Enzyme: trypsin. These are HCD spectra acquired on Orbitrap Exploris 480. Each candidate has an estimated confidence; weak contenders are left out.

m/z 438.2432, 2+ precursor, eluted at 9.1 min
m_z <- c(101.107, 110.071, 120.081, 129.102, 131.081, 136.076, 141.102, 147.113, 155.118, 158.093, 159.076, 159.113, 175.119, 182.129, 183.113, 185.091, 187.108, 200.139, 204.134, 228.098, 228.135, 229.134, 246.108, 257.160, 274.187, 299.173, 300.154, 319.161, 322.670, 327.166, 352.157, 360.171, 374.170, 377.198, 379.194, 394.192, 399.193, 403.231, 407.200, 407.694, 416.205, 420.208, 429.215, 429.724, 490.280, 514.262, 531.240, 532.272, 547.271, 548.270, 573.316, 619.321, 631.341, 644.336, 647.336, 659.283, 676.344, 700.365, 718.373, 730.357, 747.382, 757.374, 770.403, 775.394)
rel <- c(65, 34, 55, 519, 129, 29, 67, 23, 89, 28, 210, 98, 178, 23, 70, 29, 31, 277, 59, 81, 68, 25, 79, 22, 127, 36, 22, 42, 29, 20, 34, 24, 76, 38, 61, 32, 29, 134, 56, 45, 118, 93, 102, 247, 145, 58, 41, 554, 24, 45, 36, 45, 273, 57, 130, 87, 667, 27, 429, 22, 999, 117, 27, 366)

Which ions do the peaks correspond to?
175.119 = y1 +R, 377.198 = y3 +MA, 490.280 = y4 +L, 619.321 = y5 +E, 676.344 = y6 +G, 747.382 = y7 +A, 200.139 = b2 +KA, 257.160 = b3 +G, 158.093 = y1-NH3, 360.171 = y3-NH3, 730.357 = y7-NH3, 182.129 = b2-H2O, 183.113 = b2-NH3, 185.091 = b4-NH3^2+, 101.107 = a1, 300.154 = internal GEL

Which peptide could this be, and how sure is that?
KAGELMAR
ID confidence: confident
Another precursor seems to contribute: TGSVEEVR [z=2] - 159.076 = b2, 246.108 = b3, 274.187 = y2, 403.231 = y3, 532.272 = y4, 631.341 = y5, 718.373 = y6, 775.394 = y7